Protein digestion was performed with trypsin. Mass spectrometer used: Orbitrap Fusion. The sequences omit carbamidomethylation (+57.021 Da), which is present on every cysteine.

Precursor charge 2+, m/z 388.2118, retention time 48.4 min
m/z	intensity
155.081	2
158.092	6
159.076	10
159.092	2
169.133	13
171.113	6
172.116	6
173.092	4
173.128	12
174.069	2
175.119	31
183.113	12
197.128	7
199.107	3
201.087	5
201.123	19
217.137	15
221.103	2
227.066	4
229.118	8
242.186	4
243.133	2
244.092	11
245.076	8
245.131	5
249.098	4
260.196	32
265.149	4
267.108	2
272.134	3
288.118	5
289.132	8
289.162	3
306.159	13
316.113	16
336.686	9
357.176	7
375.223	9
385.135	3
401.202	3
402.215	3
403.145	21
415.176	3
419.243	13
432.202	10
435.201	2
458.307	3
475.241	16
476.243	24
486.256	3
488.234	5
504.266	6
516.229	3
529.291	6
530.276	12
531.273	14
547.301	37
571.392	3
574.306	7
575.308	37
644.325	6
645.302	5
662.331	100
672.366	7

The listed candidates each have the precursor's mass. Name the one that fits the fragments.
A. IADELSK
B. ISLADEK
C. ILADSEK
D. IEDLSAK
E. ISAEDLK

Chosen: E (ISAEDLK).

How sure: firm
Fragment annotation: 173.128 (a2) | 183.113 (b2-H2O) | 201.123 (b2) | 242.186 (y2-H2O) | 260.196 (y2) | 288.118 (internal SAE) | 316.113 (internal AED) | 375.223 (y3) | 401.202 (b4) | 403.145 (internal SAED) | 486.256 (y4-H2O) | 488.234 (a5) | 504.266 (y4) | 516.229 (b5) | 575.308 (y5) | 644.325 (y6-H2O) | 645.302 (y6-NH3) | 662.331 (y6)